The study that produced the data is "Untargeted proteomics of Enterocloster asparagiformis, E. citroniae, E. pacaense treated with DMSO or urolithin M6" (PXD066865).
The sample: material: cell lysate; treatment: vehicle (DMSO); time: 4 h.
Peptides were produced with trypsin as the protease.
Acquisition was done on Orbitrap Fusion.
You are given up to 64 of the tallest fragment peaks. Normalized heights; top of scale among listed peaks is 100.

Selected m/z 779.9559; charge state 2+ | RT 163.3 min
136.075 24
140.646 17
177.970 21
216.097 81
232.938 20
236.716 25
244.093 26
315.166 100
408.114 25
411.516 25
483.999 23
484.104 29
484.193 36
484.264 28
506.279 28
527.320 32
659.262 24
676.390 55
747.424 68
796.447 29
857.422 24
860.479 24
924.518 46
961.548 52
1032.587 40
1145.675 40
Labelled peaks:
m/z 961.548: y8
m/z 1032.587: y9
m/z 1145.675: y10
m/z 315.166: b3
m/z 527.320: b5
Call: SNLVIAFKNLGINR
Chance of being right: 0.90
Alternative assignments: n/a
Modified residues: none
Formula: C70H119N21O19
Share of listed intensity explained: 28%
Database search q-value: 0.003
Protein: Knr4/Smi1-like domain-containing protein (CLOSTASPAR_03892, C0D3Q1)
Location: 542-555
Order not shown by the fragments: S1-L3, F7-R14